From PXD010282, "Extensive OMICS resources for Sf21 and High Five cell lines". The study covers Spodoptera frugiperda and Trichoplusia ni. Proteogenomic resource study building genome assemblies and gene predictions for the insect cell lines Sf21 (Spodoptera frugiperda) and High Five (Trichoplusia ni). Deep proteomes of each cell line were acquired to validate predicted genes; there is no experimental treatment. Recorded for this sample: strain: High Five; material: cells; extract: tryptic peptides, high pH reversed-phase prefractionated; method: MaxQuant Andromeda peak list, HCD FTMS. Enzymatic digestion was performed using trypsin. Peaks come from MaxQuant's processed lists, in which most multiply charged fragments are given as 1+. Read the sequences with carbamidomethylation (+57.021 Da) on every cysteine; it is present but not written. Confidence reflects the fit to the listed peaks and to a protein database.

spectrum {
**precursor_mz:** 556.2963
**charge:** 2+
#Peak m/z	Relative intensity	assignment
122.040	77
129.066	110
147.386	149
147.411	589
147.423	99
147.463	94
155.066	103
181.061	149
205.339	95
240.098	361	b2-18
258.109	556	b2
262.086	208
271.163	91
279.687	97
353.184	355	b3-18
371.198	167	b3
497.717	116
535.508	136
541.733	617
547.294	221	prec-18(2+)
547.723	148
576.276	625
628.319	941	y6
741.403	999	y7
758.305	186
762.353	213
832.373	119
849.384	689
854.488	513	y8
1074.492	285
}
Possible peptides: {"EQLLASHSAR": "fairly confident"}
Calculated mass: 1110.5782 Da
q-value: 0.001
Source protein: Protein lin-37 homolog (LOC113501786, A0A7E5WDR6)
Position in protein: 181-190
Protein's organism: Trichoplusia ni
Measured neutral mass: 1110.578 Da
Order not shown by the fragments: E1-Q2, A5-R10